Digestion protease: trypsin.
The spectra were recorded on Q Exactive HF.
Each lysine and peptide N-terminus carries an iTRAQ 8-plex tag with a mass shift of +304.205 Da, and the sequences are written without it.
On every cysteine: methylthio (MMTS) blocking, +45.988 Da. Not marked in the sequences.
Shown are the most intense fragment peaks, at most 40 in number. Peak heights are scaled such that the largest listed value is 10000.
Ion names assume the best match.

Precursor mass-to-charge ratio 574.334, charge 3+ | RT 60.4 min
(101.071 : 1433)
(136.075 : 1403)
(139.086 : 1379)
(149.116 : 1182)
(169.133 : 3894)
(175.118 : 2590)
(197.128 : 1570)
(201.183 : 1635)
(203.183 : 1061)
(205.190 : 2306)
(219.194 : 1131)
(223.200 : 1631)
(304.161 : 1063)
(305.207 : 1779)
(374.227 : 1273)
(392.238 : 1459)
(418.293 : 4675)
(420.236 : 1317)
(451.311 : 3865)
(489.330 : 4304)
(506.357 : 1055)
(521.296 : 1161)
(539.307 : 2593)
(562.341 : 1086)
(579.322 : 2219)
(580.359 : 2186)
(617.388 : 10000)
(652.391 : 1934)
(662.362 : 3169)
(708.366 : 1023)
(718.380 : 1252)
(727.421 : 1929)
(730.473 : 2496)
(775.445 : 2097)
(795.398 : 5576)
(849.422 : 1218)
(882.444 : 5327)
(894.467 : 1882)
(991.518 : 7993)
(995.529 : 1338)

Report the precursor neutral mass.
1719.980 Da, where the mass equals 3 times (m/z − 1.00728).

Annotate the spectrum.
101.071 = imm. Q | 136.075 = imm. Y | 169.133 = internal PV-CO | 175.118 = y1 | 197.128 = internal PV | 418.293 = b1 | 489.330 = b2 | 579.322 = y5 | 617.388 = b3 | 708.366 = y6 | 730.473 = b4 | 795.398 = y7 | 894.467 = y8 | 991.518 = y9

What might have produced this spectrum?
IAQIPVSEAYLGR
Est. probability: 0.99